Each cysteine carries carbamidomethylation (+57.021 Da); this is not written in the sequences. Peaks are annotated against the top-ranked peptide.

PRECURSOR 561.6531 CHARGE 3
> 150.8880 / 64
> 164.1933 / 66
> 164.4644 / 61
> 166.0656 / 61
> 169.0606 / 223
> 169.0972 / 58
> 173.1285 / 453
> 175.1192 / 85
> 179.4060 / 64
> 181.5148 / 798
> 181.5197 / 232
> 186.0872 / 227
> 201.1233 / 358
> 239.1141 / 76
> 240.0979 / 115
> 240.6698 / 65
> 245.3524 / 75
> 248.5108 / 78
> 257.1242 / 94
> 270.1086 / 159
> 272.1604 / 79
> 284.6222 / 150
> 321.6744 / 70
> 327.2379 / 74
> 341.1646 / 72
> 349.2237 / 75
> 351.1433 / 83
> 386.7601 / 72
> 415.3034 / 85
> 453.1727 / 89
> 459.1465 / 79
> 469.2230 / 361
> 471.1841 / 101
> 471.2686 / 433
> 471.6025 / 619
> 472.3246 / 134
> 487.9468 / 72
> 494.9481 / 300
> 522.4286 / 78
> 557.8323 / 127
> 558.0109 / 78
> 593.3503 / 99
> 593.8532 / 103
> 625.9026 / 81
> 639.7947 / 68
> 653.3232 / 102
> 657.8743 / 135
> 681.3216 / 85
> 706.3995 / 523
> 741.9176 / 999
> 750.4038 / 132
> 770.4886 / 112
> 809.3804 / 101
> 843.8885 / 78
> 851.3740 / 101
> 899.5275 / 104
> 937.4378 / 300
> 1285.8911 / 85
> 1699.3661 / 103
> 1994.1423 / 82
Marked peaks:
mz,ion
741.9176,y14++
471.6025,y13+++ isotope
706.3995,y13++
173.1285,a2
471.2686,y13+++
201.1233,b2
494.9481,y14+++
657.8743,y12++
472.3246,y4
557.8323,y10++
770.4886,y7
899.5275,y8
593.8532,y11++ isotope
593.3503,y11++
175.1192,y1
272.1604,b3
Matches:
- TVAPEASKEGQLALLR: 99%
Modifications: none
Formula: C73H127N21O24
Precursor mass error: +0.7 ppm
Share of listed intensity explained: 46%
Cleavages seen: 9 of 15
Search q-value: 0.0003
Protein match: Translation initiation factor eIF2B subunit epsilon (CHLRE_12g502200v5, A0A2K3D371)
Residues: 694-709
Organism: Chlamydomonas reinhardtii

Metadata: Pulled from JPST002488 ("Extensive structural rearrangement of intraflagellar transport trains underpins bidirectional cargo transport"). Species of origin: Chlamydomonas reinhardtii. Conditions of this sample: strain: CC-4422 (dhc1b-3, mt+); genotype: dhc1b-3 temperature-sensitive dynein-2 heavy chain mutant; material: cilia; treatment: 34 °C for 10 hours, in situ DSSO cross-linking; medium: Tris-acetate-phosphate (TAP); extract: DSSO cross-linked peptides, size exclusion chromatography fraction; fraction: SEC C4. Protease for the digest: trypsin. Tandem mass spectra were obtained on Orbitrap Eclipse.